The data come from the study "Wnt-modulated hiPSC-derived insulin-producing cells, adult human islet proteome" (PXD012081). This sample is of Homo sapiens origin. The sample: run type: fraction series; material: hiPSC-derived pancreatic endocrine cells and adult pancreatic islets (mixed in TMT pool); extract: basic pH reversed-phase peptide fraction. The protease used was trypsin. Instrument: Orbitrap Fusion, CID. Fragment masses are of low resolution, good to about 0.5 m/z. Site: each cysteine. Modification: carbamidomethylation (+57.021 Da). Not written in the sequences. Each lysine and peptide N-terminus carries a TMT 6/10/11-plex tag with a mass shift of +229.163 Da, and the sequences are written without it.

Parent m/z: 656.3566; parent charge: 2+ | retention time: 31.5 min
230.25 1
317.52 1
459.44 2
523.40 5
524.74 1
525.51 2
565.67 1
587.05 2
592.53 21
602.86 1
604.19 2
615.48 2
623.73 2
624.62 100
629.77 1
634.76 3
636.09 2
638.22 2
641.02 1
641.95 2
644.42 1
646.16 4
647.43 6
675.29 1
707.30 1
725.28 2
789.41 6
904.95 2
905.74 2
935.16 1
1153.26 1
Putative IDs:
1. M(ox)SPLDM(ox)K (confidence 90%)
Precursor mass error: +0.5 ppm
Bond coverage: 2 of 6
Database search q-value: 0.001
Stretches of unproven order: M1-L4, M6-K7
Peak assignments:
230.25 1 unassigned
317.52 1 unassigned
459.44 2 y6-H2O++
523.40 5 y2
524.74 1 unassigned
525.51 2 unassigned
565.67 1 unassigned
587.05 2 unassigned
592.53 21 unassigned
602.86 1 unassigned
604.19 2 unassigned
615.48 2 unassigned
623.73 2 unassigned
624.62 100 unassigned
629.77 1 unassigned
634.76 3 unassigned
636.09 2 unassigned
638.22 2 y3
641.02 1 unassigned
641.95 2 unassigned
644.42 1 unassigned
646.16 4 unassigned
647.43 6 precursor-H2O++
675.29 1 unassigned
707.30 1 unassigned
725.28 2 unassigned
789.41 6 b5
904.95 2 unassigned
905.74 2 unassigned
935.16 1 unassigned
1153.26 1 unassigned